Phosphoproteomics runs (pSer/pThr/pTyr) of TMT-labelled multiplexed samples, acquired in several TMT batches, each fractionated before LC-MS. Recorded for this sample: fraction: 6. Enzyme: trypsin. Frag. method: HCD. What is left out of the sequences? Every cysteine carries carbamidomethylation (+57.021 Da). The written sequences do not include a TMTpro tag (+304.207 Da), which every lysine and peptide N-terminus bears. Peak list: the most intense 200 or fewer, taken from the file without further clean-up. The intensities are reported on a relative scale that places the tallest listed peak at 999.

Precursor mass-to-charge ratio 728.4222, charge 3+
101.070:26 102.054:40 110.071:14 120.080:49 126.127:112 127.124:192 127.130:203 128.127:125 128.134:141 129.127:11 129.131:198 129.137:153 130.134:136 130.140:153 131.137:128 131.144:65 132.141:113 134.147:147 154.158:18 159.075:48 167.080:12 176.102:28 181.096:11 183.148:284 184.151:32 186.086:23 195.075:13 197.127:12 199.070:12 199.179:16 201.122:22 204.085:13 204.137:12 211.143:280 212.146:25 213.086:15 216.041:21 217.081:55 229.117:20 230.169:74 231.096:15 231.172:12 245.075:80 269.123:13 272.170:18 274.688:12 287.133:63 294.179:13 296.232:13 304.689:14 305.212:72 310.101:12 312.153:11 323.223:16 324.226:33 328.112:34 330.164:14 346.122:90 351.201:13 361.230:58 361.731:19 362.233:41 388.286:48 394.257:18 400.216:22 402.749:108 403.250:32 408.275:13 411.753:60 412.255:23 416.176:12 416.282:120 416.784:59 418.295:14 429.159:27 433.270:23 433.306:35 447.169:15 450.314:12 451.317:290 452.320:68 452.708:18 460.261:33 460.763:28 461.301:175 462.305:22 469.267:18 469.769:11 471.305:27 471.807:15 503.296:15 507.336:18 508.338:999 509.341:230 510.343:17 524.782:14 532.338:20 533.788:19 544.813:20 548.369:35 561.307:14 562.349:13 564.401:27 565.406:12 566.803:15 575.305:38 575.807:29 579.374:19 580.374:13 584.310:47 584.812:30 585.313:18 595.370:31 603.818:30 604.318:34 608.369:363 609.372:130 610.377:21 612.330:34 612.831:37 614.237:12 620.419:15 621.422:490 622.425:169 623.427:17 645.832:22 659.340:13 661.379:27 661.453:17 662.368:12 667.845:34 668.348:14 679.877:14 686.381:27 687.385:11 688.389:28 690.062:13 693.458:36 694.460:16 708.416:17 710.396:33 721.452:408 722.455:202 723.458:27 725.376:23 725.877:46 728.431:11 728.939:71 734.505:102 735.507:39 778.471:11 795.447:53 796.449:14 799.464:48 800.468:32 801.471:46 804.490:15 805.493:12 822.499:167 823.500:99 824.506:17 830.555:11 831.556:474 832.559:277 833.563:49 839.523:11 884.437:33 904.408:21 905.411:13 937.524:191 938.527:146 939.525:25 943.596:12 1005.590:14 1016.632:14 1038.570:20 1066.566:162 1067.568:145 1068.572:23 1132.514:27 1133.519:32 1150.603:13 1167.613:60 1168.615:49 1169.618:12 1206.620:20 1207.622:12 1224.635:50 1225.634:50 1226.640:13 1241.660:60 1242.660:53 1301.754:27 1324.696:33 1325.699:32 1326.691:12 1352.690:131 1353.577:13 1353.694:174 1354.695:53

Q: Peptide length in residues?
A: 15 residues.

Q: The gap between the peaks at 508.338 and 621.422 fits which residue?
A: The gap equals 113.084 and corresponds to leucine or isoleucine (L/I), which has a residue mass of 113.084.

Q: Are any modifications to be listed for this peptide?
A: Yes. Modification(s): deamidation on N6.

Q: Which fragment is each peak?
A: 451.317 -> y1+, 508.338 -> y2+, 621.422 -> y3+, 734.505 -> y4+, 831.556 -> y5+, 416.282 -> y5++, 1016.632 -> y7+, 461.301 -> b2+, 608.369 -> b3+, 721.452 -> b4+, 822.499 -> b5+, 937.524 -> b6+, 1066.566 -> b7+, 1167.613 -> b8+, 1224.635 -> b9+, 1352.690 -> b10+, 804.490 -> b5-H2O+, 1206.620 -> b9-H2O+, 433.306 -> a2+, 693.458 -> a4+, 1038.570 -> a7+, 1324.696 -> a10+, 159.075 -> internal TG, 183.148 -> internal PL-CO, 186.086 -> internal GQ, 199.070 -> internal TN(deam)-H2O, 211.143 -> internal PL, 213.086 -> internal ET-H2O, 217.081 -> internal TN(deam), 231.096 -> internal ET, 245.075 -> internal N(deam)E, 269.123 -> internal TGQ-H2O, 287.133 -> internal TGQ, 312.153 -> internal ITN(deam)-H2O, 324.226 -> internal PLI, 328.112 -> internal TN(deam)E-H2O, 330.164 -> internal ITN(deam), 346.122 -> internal TN(deam)E, 416.176 -> internal ETGQ, 447.169 -> internal TN(deam)ET, 101.070 -> imm Q, 102.054 -> imm E, 120.080 -> imm F, 305.212 -> whole tag, 126.127 -> reporter, 127.124 -> reporter, 127.130 -> reporter, 128.127 -> reporter, 128.134 -> reporter, 129.127 -> reporter, 129.131 -> reporter, 129.137 -> reporter, 130.134 -> reporter, 130.140 -> reporter, 131.137 -> reporter, 131.144 -> reporter, 132.141 -> reporter, 134.147 -> reporter, 184.151 -> internal PL-CO isotope, 212.146 -> internal PL isotope, 416.784 -> y5++ isotope, 452.320 -> y1+ isotope, 462.305 -> b2+ isotope, 509.341 -> y2+ isotope, 510.343 -> y2+ 2nd isotope, 609.372 -> b3+ isotope, 610.377 -> b3+ 2nd isotope, 622.425 -> y3+ isotope, 623.427 -> y3+ 2nd isotope, 694.460 -> a4+ isotope, 722.455 -> b4+ isotope, 723.458 -> b4+ 2nd isotope, 735.507 -> y4+ isotope, 805.493 -> b5-H2O+ isotope, 823.500 -> b5+ isotope, 824.506 -> b5+ 2nd isotope, 832.559 -> y5+ isotope, 833.563 -> y5+ 2nd isotope, 938.527 -> b6+ isotope, 939.525 -> b6+ 2nd isotope, 1067.568 -> b7+ isotope, 1068.572 -> b7+ 2nd isotope, 1168.615 -> b8+ isotope, 1169.618 -> b8+ 2nd isotope, 1207.622 -> b9-H2O+ isotope, 1225.634 -> b9+ isotope, 1226.640 -> b9+ 2nd isotope, 1325.699 -> a10+ isotope, 1326.691 -> a10+ 2nd isotope, 1353.694 -> b10+ isotope, 1354.695 -> b10+ 2nd isotope

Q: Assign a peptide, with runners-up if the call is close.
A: GVFITN(deam)ETGQPLIGK
P(correct): 99%
Also possible: none close

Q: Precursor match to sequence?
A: Using the theoretical m/z of 728.4238, one obtains an error of -2.1 ppm.

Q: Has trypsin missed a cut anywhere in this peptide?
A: No.

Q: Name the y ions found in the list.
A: y1, y2, y3, y4, y5 and y7.

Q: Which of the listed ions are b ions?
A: b2, b3, b4, b5, b6, b7, b8, b9 and b10.